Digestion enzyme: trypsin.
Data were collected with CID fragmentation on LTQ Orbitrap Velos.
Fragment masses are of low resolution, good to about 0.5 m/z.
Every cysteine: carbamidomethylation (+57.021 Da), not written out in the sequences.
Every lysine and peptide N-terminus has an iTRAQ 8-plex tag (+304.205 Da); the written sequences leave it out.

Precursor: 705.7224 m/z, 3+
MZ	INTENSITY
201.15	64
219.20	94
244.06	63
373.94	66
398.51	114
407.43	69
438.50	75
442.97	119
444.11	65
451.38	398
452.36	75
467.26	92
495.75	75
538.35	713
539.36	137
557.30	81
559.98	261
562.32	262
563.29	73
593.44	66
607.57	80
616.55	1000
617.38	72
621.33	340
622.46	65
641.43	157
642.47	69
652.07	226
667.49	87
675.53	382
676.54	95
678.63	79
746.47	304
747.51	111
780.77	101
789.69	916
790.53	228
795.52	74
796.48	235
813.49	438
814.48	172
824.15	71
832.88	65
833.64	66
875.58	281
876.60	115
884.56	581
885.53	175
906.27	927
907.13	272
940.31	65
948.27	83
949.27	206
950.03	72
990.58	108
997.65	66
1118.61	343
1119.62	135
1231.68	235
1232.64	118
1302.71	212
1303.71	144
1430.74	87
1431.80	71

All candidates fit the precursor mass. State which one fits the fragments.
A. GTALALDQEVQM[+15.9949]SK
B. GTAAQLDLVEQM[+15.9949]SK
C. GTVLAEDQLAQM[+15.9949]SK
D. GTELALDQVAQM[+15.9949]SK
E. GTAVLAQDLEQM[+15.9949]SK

Final answer: C, GTVLAEDQLAQM[+15.9949]SK.

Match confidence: very strong
Fragment annotation:
616.55  b9++
789.69  b12++
538.35  y2
884.56  y5
813.49  y4
451.38  y1
675.53  b4
1118.61  b8
746.47  b5
875.58  b6
562.32  b3
559.98  b8++
796.48  y4-NH3
1231.68  b9
652.07  b10++
1302.71  b10
885.53  y5 M+1
814.48  y4 M+1
1303.71  b10 M+1
539.36  y2 M+1
1119.62  b8 M+1
442.97  y5++
1232.64  b9 M+1
876.60  b6 M+1
747.51  b5 M+1
990.58  b7
676.54  b4 M+1
1430.74  b11
607.57  b9-H2O++
452.36  y1 M+1
495.75  b7++
795.52  y4-H2O
1431.80  b11 M+1
824.15  b13-H2O++
407.43  y4++
997.65  y6
832.88  b13++